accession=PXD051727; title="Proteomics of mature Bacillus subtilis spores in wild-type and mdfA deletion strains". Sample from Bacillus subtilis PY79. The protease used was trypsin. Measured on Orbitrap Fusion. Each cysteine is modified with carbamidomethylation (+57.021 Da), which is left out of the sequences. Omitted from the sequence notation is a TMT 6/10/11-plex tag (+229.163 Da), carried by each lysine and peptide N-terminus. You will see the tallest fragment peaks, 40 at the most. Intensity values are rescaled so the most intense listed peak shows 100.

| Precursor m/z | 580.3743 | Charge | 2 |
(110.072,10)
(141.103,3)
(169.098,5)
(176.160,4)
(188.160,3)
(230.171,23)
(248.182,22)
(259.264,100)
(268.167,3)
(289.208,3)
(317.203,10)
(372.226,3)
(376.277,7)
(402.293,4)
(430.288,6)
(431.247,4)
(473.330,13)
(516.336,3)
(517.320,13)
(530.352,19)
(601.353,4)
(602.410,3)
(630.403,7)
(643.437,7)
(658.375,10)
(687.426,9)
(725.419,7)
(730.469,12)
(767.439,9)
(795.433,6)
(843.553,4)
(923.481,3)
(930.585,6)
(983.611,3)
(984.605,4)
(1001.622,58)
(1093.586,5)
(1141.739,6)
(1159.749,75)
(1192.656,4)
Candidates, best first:
#1 SISLGPK - fairly confident, 95%
Calculated monoisotopic mass: 1158.7378 Da
Bond coverage: 6 of 6
Protein: Spore coat protein B (cotB, P07789)
Protein positions: 220-226
Measured neutral mass: 1158.734 Da
Order taken from the database: none
Assigned peaks:
mz,ion
1159.749,precursor
230.171,intact tag
530.352,y3
473.330,y2
517.320,b3
730.469,y5
317.203,b1
687.426,b5
376.277,y1
643.437,y4
630.403,b4
430.288,b2
843.553,y6
402.293,a2
268.167,int(LGP)
602.410,a4
289.208,a1